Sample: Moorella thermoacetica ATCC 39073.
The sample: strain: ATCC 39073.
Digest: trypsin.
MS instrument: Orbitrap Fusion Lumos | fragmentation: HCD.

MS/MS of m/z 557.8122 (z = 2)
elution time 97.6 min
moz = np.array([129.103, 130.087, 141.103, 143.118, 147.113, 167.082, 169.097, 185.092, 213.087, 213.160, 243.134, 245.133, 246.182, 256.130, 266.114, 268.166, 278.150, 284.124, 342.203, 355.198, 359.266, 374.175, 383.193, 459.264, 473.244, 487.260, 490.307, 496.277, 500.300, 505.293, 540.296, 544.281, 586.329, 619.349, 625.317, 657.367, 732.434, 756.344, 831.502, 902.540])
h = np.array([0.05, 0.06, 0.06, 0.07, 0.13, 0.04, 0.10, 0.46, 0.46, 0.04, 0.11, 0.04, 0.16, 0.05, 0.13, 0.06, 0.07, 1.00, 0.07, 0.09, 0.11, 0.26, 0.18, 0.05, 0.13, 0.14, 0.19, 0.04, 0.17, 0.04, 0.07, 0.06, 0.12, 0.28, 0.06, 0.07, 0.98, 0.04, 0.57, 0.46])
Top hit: DPAVLEMLVK (0.99)
Mods: none | Molecular formula: C50H87N11O15S | Error: -0.5 ppm | Share of listed intensity explained: 91%
What each peak is: b3 at 284.12 | y6 at 732.43 | y7 at 831.50 | y8 at 902.54 | a2 at 185.09 | b2 at 213.09 | y5 at 619.35 | int(LEM) at 374.18 | y4 at 490.31 | b4 at 383.19 | y9^2 at 500.30 | y2 at 246.18 | int(LEML) at 487.26 | b3-H2O at 266.11 | y1 at 147.11 | int(VLEM) at 473.24 | int(LE) at 243.13 | y3 at 359.27 | int(PA) at 169.10 | a4 at 355.20 | int(VLE) at 342.20 | int(PAV) at 268.17 | y1-NH3 at 130.09 | b6 at 625.32 | int(PA-CO) at 141.10 | y1-H2O at 129.10 | a3 at 256.13 | b5 at 496.28 | int(ML) at 245.13 | int(VL) at 213.16